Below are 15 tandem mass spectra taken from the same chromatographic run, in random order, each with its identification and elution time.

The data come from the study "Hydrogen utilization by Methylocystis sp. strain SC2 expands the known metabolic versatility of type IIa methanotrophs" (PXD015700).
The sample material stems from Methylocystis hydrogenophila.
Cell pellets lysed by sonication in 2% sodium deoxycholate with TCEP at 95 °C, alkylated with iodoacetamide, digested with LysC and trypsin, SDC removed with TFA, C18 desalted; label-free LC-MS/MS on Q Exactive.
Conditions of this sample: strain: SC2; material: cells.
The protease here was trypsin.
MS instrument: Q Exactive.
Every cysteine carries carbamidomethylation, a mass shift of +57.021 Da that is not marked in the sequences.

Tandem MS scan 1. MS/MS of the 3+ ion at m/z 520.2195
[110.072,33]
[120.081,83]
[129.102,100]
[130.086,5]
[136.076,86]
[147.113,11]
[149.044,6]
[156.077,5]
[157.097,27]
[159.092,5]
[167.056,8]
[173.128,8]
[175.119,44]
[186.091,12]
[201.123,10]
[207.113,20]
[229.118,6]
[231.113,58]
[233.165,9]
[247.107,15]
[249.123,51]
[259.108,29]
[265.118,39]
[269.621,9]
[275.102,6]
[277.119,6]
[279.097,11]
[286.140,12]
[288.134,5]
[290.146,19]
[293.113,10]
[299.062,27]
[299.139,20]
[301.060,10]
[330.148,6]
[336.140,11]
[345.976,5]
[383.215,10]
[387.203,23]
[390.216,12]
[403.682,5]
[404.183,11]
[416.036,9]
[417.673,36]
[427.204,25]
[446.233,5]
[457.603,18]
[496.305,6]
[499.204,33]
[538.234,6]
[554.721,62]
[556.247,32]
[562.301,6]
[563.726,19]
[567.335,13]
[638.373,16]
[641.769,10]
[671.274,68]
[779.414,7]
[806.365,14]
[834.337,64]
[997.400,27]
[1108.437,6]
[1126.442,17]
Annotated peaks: 110.072 = imm. H, 120.081 = imm. F, 129.102 = int GV-CO, 136.076 = imm. Y, 157.097 = int GV, 175.119 = y1, 201.123 = int VE-CO, 229.118 = int VE, 249.123 = a2, 259.108 = b2-H2O, 265.118 = int EY-CO, 269.621 = y4-H2O++, 275.102 = int EY-H2O, 277.119 = b2, 279.097 = int YD, 286.140 = int GVE, 290.146 = y2, 293.113 = int EY, 336.140 = y5++, 417.673 = y6++, 427.204 = y3, 499.204 = y7++, 538.234 = y4-H2O, 554.721 = y8-H2O++, 556.247 = y4, 563.726 = y8++, 641.769 = y10++, 671.274 = y5, 834.337 = y6, 997.400 = y7, 1108.437 = y8-H2O, 1126.442 = y8
Peptide call: EFGVEYYDEHDR 99%
RT: 47.4 min

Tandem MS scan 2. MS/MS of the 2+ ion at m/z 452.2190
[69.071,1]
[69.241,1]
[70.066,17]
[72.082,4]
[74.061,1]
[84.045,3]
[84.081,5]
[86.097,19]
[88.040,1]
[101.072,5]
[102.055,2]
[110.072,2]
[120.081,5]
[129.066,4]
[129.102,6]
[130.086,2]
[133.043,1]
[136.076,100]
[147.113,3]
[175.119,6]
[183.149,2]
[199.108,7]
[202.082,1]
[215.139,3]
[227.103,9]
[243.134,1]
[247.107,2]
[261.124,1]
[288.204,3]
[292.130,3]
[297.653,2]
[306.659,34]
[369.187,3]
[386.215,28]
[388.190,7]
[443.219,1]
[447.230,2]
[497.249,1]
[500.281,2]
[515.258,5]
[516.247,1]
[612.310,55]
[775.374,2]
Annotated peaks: 70.066 = imm. P, 84.045 = imm. E-H2O, 101.072 = a2, 102.055 = imm. E, 129.066 = b2, 136.076 = imm. Y, 175.119 = y1, 199.108 = int PE-CO, 227.103 = int PE, 261.124 = int YP, 292.130 = b3, 297.653 = y5-H2O++, 306.659 = y5++, 369.187 = y3-NH3, 386.215 = y3, 388.190 = y6++, 443.219 = precursor-H2O++, 497.249 = y4-H2O, 515.258 = y4, 612.310 = y5, 775.374 = y6
Peptide call: GAYPEPNR 99%
RT: 19.6 min

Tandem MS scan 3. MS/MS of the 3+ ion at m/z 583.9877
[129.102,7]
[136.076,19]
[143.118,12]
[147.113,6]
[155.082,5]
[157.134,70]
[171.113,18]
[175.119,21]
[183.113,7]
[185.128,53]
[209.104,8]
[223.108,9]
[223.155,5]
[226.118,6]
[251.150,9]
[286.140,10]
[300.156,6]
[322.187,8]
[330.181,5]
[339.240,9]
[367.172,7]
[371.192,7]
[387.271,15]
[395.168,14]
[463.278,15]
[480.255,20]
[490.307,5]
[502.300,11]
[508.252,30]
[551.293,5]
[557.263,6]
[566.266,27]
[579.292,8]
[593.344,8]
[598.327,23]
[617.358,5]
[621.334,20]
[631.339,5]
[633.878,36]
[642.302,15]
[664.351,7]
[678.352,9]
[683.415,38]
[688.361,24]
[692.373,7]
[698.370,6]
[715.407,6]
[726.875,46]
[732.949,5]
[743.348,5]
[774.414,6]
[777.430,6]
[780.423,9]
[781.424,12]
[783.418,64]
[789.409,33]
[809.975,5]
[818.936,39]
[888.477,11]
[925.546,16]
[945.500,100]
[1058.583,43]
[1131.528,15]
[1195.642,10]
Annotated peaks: 143.118 = int LG-CO, 157.134 = a2, 171.113 = int LG, 175.119 = y1, 185.128 = b2, 209.104 = int AH, 223.155 = int HL-CO, 251.150 = int HL, 300.156 = int LGE, 322.187 = int AHL, 371.192 = int ALGE, 387.271 = y3, 395.168 = int GEAH, 502.300 = y4, 598.327 = y11++, 631.339 = y5, 688.361 = y6, 692.373 = b7, 698.370 = y13++, 726.875 = y14++, 774.414 = y15-H2O++, 783.418 = y15++, 789.409 = y7, 818.936 = y16++, 888.477 = y8, 945.500 = y9, 1058.583 = y10, 1195.642 = y11
Peptide call: LALGEAHLGVTGEDLVR 99%
RT: 72.4 min

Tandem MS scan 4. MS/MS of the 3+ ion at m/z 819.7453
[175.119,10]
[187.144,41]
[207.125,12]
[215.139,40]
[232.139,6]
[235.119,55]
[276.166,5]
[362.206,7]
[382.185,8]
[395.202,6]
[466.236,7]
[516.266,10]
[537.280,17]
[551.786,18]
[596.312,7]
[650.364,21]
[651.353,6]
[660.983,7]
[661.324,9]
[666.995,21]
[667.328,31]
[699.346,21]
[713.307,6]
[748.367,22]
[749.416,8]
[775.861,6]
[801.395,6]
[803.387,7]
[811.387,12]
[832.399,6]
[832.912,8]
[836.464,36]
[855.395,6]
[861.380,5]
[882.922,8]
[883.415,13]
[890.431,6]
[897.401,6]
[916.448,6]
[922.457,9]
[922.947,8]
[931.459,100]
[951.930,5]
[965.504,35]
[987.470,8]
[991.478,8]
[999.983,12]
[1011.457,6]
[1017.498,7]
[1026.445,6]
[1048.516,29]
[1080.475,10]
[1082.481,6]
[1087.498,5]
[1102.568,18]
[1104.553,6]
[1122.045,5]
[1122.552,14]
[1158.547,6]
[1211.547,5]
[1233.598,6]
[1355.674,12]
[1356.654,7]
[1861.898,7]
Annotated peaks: 175.119 = y1, 187.144 = a2, 207.125 = int PH-CO, 215.139 = b2, 232.139 = y2, 235.119 = int PH, 362.206 = b3, 382.185 = int FPH, 395.202 = y3, 466.236 = y4, 537.280 = y5, 551.786 = y10++, 596.312 = b5, 650.364 = y6, 699.346 = y19+++, 748.367 = y20+++, 749.416 = y7, 775.861 = y14++, 811.387 = b14++, 832.399 = y15++, 836.464 = y8, 882.922 = y16++, 922.457 = y17-H2O++, 922.947 = y17-NH3++, 931.459 = y17++, 965.504 = y9, 991.478 = y18-NH3++, 999.983 = y18++, 1048.516 = y19++, 1102.568 = y10, 1104.553 = b20-H2O++, 1122.045 = y20++, 1122.552 = y20++ isotope, 1233.598 = y11, 1355.674 = b12, 1861.898 = y17
Peptide call: TIFPHPTLSETMHESVLAAYGR 99%
RT: 80.3 min

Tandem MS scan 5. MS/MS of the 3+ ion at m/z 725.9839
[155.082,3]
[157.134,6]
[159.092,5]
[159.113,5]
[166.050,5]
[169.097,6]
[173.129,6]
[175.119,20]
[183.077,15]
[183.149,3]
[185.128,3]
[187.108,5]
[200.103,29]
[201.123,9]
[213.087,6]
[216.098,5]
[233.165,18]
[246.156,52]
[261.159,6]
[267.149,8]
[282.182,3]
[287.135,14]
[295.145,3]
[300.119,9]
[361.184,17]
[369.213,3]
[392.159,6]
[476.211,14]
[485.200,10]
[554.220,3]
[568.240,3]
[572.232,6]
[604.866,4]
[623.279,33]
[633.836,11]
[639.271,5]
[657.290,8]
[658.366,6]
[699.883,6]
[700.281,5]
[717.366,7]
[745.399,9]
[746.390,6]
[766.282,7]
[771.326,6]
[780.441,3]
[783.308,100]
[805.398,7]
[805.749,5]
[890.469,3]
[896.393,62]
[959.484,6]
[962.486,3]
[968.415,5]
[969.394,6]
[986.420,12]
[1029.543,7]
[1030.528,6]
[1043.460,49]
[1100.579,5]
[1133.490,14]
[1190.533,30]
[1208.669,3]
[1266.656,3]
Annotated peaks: 175.119 = y1, 183.077 = b2-NH3, 200.103 = b2, 213.087 = int PD, 216.098 = int QS, 233.165 = int FI-CO, 246.156 = y2, 261.159 = int FI, 267.149 = int FF-CO, 287.135 = b3, 295.145 = int FF, 300.119 = int SPD, 361.184 = y3, 392.159 = y6++, 476.211 = y4, 485.200 = int PDSAN, 568.240 = b6-H2O, 572.232 = int PDSANS, 623.279 = y5, 639.271 = b7-H2O, 657.290 = b7, 766.282 = y6-NH3, 771.326 = b8, 783.308 = y6, 896.393 = y7, 968.415 = b10-H2O, 969.394 = b10-NH3, 986.420 = b10, 1043.460 = y8, 1133.490 = b11, 1190.533 = y9
Peptide call: AQSPDSANSQFFICFDDAR 99%
RT: 84.1 min

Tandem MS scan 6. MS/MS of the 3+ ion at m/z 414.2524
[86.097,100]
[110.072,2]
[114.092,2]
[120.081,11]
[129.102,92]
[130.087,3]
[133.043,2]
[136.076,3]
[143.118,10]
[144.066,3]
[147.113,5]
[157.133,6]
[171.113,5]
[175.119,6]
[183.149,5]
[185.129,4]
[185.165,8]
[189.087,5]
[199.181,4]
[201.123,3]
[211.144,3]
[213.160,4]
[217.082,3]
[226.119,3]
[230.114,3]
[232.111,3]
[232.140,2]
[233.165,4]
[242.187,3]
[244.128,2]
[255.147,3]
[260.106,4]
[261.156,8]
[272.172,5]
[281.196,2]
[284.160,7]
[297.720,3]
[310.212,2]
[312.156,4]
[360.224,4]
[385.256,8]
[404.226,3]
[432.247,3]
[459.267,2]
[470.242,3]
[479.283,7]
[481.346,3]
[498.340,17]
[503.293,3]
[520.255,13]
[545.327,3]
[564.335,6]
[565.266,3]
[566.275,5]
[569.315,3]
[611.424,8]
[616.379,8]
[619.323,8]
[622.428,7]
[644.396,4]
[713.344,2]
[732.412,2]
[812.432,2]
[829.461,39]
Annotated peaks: 86.097 = imm. L/I, 129.102 = y1-H2O, 130.087 = y1-NH3, 133.043 = imm. C(cam), 143.118 = a2, 147.113 = y1, 171.113 = b2, 183.149 = int PI-CO, 185.165 = int IV-CO, 211.144 = int PI, 213.160 = int IV, 232.111 = int VC-CO, 242.187 = int LK, 244.128 = y2-NH3, 260.106 = int VC, 261.156 = y2, 310.212 = int PIV, 360.224 = y3, 470.242 = int PIVC, 479.283 = y8++, 520.255 = y4, 564.335 = y10++, 569.315 = int PIVCV, 619.323 = y5, 622.428 = b6, 732.412 = y6, 812.432 = y7-NH3, 829.461 = y7
Peptide call: IGLKPIVCVNK 99%
RT: 53.4 min

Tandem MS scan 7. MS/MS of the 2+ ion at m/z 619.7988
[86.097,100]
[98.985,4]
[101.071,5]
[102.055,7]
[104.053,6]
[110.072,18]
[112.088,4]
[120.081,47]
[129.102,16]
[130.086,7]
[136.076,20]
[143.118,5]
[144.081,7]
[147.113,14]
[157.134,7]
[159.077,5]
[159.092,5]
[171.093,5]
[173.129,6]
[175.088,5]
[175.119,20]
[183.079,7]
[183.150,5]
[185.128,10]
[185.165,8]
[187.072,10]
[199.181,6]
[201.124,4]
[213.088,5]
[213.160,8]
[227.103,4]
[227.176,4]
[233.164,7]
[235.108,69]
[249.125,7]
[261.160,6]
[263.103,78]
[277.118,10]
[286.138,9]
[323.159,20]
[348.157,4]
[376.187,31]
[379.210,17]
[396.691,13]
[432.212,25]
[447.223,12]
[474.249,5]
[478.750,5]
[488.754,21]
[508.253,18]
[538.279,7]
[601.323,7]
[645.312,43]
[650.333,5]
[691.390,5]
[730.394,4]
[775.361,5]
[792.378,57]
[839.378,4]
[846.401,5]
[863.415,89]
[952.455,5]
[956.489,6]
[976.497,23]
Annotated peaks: 86.097 = imm. L/I, 102.055 = imm. E, 110.072 = imm. H, 112.088 = imm. R-NH3, 120.081 = imm. F, 157.134 = int IA-CO, 159.077 = int EG-CO, 175.119 = y1, 185.128 = int IA, 187.072 = int EG, 233.164 = int FI-CO, 235.108 = a2, 261.160 = int FI, 263.103 = b2, 323.159 = y5++, 376.187 = b3, 379.210 = y3, 396.691 = y6++, 432.212 = y7++, 447.223 = b4, 488.754 = y8++, 508.253 = y4, 645.312 = y5, 792.378 = y6, 863.415 = y7, 976.497 = y8
Peptide call: DFIAFHEGFR 99%
RT: 69.3 min

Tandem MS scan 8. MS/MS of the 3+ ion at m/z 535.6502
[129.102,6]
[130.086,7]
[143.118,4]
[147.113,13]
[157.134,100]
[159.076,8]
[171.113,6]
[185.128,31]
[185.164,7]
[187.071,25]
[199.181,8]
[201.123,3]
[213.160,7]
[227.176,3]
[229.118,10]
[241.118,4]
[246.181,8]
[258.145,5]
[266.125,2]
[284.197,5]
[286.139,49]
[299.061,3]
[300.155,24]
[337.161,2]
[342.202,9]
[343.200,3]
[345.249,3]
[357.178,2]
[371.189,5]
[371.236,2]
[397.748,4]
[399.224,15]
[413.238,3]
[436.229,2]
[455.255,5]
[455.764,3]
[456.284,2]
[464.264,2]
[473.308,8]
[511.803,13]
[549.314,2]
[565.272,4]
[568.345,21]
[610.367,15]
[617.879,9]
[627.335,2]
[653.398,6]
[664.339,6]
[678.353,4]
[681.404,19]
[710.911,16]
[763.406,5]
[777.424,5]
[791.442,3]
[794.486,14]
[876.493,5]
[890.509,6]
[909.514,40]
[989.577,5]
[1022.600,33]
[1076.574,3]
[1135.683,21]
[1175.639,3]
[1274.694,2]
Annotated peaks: 129.102 = y1-H2O, 130.086 = y1-NH3, 143.118 = int AV-CO, 147.113 = y1, 157.134 = a2, 159.076 = int DA-CO, 171.113 = int AV, 185.128 = b2, 185.164 = int VL-CO, 187.071 = int DA, 199.181 = int LL-CO, 201.123 = int LD-CO, 213.160 = int VL, 227.176 = int LL, 229.118 = int LD, 246.181 = y2, 266.125 = int HQ, 284.197 = int AVL, 286.139 = int DAV, 300.155 = b3, 337.161 = int AHQ, 342.202 = int LLD, 343.200 = a4, 345.249 = y3, 371.189 = b4, 397.748 = y7++, 399.224 = int LDAV, 413.238 = int LDLA, 436.229 = int AHQV, 456.284 = y4-NH3, 464.264 = int HQVV, 473.308 = y4, 511.803 = y9++, 568.345 = y10++, 610.367 = y5, 617.879 = y11++, 653.398 = y12++, 681.404 = y6, 710.911 = y13++, 794.486 = y7, 909.514 = y8, 1022.600 = y9, 1135.683 = y10
Peptide call: ALDAVLLDLAHQVVK 99%
RT: 111.9 min

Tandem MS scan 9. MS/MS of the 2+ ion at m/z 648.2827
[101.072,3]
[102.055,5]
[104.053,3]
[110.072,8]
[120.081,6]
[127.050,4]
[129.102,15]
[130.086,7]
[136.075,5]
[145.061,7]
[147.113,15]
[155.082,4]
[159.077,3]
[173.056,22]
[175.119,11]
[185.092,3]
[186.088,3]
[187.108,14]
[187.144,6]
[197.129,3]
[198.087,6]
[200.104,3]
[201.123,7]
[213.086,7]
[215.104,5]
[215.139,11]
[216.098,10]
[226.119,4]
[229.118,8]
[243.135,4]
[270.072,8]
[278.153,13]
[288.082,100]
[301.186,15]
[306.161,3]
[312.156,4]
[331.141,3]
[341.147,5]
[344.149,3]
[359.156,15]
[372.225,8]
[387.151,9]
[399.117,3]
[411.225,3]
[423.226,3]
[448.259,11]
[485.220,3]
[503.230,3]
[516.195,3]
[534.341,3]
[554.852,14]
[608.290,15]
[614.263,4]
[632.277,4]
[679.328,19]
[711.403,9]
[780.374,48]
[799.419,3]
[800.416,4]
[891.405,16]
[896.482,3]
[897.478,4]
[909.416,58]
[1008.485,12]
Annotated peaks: 102.055 = imm. E, 104.053 = imm. M, 129.102 = y1-H2O, 130.086 = y1-NH3, 145.061 = a2, 147.113 = y1, 173.056 = b2, 187.108 = int DV-CO, 201.123 = int VE-CO, 215.104 = int DV, 229.118 = int VE, 270.072 = b3-H2O, 278.153 = y2, 288.082 = b3, 331.141 = int CGL, 359.156 = a4, 387.151 = b4, 448.259 = y4, 516.195 = b5, 608.290 = y5, 679.328 = y6, 780.374 = y7, 891.405 = y8-H2O, 909.416 = y8, 1008.485 = y9
Peptide call: DGDVETACGLMK 99%
RT: 46.9 min

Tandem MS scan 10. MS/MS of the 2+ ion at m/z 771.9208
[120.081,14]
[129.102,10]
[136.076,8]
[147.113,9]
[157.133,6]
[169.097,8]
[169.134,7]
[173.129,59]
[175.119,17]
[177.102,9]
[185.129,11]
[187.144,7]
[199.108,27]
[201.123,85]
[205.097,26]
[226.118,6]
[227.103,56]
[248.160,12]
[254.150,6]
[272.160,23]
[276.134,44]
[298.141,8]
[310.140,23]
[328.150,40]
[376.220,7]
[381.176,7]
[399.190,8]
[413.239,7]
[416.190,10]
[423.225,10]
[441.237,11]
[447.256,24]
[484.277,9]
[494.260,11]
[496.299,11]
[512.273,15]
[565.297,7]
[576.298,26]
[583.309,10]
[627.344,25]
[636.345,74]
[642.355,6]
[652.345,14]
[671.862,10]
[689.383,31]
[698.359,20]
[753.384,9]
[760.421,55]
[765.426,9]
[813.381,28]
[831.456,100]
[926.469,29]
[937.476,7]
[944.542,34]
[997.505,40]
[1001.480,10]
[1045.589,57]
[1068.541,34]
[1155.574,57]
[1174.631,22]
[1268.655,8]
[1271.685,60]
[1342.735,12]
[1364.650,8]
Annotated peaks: 129.102 = y1-H2O, 147.113 = y1, 157.133 = int LA-CO, 169.097 = int AP, 173.129 = a2, 185.129 = int LA, 199.108 = int PE-CO, 201.123 = b2, 227.103 = int PE, 248.160 = y2, 254.150 = b3-H2O, 272.160 = b3, 298.141 = int APE, 310.140 = int PET-H2O, 328.150 = int PET, 376.220 = y3, 399.190 = int APET, 441.237 = int PETI, 447.256 = y4, 512.273 = int PETIA, 576.298 = y5, 583.309 = int PETIAA, 627.344 = y12-H2O++, 636.345 = y12++, 671.862 = y13++, 689.383 = y6, 760.421 = y7, 831.456 = y8, 944.542 = y9, 1045.589 = y10, 1174.631 = y11, 1271.685 = y12
Peptide call: SLAPETIAALEAQTK 99%
Probable co-eluting peptide: GFALSAALDSDIAHR, 2+, precursor 772.40. Ions: 175.119 = y1, 205.097 = b2, 276.134 = b3, 496.299 = y4, 698.359 = y6, 813.381 = y7, 926.469 = y8, 997.505 = y9, 1068.541 = y10, 1155.574 = y11, 1268.655 = y12
RT: 75.3 min

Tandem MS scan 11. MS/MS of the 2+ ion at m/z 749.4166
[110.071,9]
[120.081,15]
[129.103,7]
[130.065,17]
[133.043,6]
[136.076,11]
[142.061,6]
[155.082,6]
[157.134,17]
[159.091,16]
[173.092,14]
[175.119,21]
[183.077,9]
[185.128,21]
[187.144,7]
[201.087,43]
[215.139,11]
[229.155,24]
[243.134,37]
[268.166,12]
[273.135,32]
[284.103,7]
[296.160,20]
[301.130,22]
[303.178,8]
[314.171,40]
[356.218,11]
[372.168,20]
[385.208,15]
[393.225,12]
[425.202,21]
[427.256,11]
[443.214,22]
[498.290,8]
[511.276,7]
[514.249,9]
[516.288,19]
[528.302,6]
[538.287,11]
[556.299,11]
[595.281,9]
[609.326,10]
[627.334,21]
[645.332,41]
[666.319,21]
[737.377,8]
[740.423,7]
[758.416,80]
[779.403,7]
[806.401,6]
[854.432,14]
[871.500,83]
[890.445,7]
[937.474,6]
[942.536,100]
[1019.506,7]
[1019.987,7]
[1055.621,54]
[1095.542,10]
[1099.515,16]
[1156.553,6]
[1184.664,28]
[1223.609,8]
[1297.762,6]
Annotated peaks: 157.134 = int AL-CO, 173.092 = a2, 175.119 = y1, 183.077 = b2-H2O, 185.128 = int AL, 201.087 = b2, 215.139 = int LE-CO, 243.134 = int LE, 296.160 = b3-H2O, 303.178 = y2, 314.171 = b3, 356.218 = int LEL, 425.202 = b4-H2O, 427.256 = int ALEL, 443.214 = b4, 516.288 = y4, 528.302 = a5, 538.287 = b5-H2O, 556.299 = b5, 609.326 = b6-H2O, 627.334 = b6, 645.332 = y5, 740.423 = b7, 758.416 = y6, 871.500 = y7, 942.536 = y8, 1055.621 = y9, 1184.664 = y10
Peptide call: EALELAIIENVQR 90%; or EALEIAIIENVQR 5%
These differ only by I and L, which have the same mass.
Probable co-eluting peptide: NWAIEAICCVAPHHIQGTGTIASDFAR, 4+, precursor 749.61. Ions: 301.130 = b2, 372.168 = b3, 393.225 = y3, 595.281 = y5, 666.319 = y6, 779.403 = y7, 937.474 = y9, 1095.542 = y11, 1223.609 = y12
RT: 90.1 min

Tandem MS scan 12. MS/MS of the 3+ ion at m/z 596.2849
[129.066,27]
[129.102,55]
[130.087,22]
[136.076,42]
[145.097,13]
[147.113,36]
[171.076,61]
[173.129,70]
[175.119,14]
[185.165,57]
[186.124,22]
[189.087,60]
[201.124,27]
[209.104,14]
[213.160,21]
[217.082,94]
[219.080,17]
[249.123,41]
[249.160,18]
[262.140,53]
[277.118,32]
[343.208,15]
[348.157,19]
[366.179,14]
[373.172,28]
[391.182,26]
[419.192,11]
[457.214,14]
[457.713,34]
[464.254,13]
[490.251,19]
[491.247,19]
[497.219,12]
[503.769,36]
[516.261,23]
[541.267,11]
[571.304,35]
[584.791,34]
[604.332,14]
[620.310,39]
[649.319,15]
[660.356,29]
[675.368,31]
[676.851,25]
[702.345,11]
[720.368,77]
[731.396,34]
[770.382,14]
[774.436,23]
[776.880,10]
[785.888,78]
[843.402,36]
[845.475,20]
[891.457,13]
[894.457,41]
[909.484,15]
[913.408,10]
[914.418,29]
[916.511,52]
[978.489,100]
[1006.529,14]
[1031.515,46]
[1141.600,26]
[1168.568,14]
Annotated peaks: 129.066 = int AG, 129.102 = y1-H2O, 130.087 = y1-NH3, 136.076 = imm. Y, 147.113 = y1, 173.129 = int SI-CO, 185.165 = int LV-CO, 189.087 = a2, 201.124 = int SI, 209.104 = int AH, 213.160 = int LV, 217.082 = b2, 219.080 = int MS, 262.140 = y2, 373.172 = y3-H2O, 391.182 = y3, 490.251 = y4, 516.261 = y9++, 584.791 = y10++, 620.310 = y11++, 660.356 = y6, 676.851 = y12++, 720.368 = y13++, 731.396 = y7, 776.880 = y14-H2O++, 785.888 = y14++, 843.402 = y15++, 894.457 = y8, 1031.515 = y9, 1168.568 = y10
Peptide call: TDMSIAHHYAGLVEDK 99%
RT: 53.0 min

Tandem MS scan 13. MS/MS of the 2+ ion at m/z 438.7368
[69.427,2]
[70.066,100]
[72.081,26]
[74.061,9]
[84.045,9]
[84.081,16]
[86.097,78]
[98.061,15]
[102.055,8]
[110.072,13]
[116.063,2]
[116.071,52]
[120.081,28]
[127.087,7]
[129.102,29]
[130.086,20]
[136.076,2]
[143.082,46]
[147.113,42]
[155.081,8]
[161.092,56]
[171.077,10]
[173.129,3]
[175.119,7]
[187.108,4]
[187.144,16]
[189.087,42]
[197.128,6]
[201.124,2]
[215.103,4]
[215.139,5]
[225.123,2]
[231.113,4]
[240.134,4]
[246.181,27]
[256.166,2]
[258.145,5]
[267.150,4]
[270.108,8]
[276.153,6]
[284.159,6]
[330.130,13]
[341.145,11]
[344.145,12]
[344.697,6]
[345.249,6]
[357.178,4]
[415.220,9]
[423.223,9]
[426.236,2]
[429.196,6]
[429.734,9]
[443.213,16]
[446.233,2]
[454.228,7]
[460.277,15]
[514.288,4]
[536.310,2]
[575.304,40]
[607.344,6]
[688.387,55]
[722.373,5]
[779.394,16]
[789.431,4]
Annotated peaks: 72.081 = imm. V, 74.061 = imm. T, 84.081 = imm. K-NH3, 86.097 = imm. L/I, 129.102 = y1-H2O, 130.086 = y1-NH3, 147.113 = y1, 161.092 = a2, 171.077 = b2-H2O, 187.108 = int DV-CO, 187.144 = int TL-CO, 189.087 = b2, 197.128 = int TL-H2O, 215.103 = int DV, 215.139 = int TL, 246.181 = y2, 284.159 = b3-H2O, 330.130 = int DDV, 344.145 = int LDD, 344.697 = y6++, 345.249 = y3, 429.196 = int DDVV, 429.734 = precursor-H2O++, 443.213 = int LDDV, 460.277 = y4, 575.304 = y5, 688.387 = y6, 789.431 = y7
Peptide call: STLDDVVK 99%
RT: 37.5 min

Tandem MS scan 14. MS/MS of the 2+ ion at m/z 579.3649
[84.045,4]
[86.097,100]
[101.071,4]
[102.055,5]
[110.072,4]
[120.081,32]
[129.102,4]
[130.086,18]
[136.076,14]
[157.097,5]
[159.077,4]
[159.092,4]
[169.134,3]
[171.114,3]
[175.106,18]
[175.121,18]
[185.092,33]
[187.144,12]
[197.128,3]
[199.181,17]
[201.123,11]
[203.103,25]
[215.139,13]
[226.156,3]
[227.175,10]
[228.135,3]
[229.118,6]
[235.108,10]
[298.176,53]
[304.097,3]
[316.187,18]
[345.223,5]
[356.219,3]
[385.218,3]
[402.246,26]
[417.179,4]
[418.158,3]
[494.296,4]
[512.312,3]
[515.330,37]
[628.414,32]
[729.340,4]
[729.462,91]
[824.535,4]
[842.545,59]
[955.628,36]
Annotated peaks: 86.097 = imm. L/I, 171.114 = int LG, 175.106 = a2, 175.121 = y1, 185.092 = b2-H2O, 187.144 = int TL-CO, 197.128 = int TL-H2O, 199.181 = int LL-CO, 203.103 = b2, 215.139 = int TL, 227.175 = int LL, 228.135 = int LGG, 298.176 = b3-H2O, 316.187 = b3, 345.223 = y3, 385.218 = y4-NH3, 402.246 = y4, 512.312 = b5-H2O, 515.330 = y5, 628.414 = y6, 729.462 = y7, 824.535 = y8-H2O, 842.545 = y8, 955.628 = y9
Peptide call: TTLLTILGGLR 99%
RT: 108.8 min

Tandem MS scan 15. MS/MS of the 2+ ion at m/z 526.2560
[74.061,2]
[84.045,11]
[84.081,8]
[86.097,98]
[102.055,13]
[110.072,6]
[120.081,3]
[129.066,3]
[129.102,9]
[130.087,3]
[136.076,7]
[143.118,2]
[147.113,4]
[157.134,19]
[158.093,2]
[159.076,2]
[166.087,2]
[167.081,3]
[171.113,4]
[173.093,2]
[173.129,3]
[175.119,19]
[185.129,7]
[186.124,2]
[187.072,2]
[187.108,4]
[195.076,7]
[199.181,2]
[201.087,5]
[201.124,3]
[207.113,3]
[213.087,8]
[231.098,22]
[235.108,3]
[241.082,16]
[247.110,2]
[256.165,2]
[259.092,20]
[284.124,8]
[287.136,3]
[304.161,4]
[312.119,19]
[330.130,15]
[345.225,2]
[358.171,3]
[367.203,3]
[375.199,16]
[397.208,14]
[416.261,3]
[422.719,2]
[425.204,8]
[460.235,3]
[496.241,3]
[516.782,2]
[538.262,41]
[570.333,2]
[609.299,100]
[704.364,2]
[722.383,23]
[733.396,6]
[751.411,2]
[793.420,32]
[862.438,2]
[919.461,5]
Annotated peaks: 84.045 = imm. E-H2O, 86.097 = imm. L/I, 102.055 = a1, 136.076 = imm. Y, 157.134 = int AI-CO, 158.093 = y1-NH3, 173.093 = int EA-CO, 175.119 = y1, 185.129 = int AI, 201.087 = int EA, 207.113 = int AY-CO, 231.098 = a2, 235.108 = int AY, 241.082 = b2-H2O, 256.165 = int AIA, 259.092 = b2, 287.136 = y2-NH3, 304.161 = y2, 312.119 = b3-H2O, 330.130 = b3, 358.171 = y3-NH3, 375.199 = y3, 425.204 = b4-H2O, 496.241 = b5-H2O, 538.262 = y4, 609.299 = y5, 722.383 = y6, 793.420 = y7
Peptide call: EEAIAYAER 99%
RT: 32.8 min